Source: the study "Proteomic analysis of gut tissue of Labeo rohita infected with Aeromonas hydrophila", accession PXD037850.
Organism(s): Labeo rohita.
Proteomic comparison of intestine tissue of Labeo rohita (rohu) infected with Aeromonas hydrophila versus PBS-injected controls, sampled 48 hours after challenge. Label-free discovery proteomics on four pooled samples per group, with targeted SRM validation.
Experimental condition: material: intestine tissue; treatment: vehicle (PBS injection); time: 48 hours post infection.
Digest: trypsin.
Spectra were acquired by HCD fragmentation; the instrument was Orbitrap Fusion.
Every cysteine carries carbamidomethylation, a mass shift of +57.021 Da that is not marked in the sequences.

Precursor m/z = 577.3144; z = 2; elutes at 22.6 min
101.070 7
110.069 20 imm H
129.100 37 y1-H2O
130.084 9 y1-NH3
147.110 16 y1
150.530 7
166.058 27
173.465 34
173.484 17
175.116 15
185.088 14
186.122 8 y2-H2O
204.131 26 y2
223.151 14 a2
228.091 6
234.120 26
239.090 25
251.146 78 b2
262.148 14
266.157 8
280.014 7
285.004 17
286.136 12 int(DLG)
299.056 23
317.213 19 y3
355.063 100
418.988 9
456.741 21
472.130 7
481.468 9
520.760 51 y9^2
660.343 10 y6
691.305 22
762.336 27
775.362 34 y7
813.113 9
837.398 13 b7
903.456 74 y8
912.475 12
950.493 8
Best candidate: LHKDVEDLGK (90%)
Mods: none; Calculated monoisotopic mass: 1152.6139 Da; Precursor error: +0.3 ppm; Cleavages seen: 7 of 9; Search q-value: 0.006; Order not fixed by the main ion series: V5-D7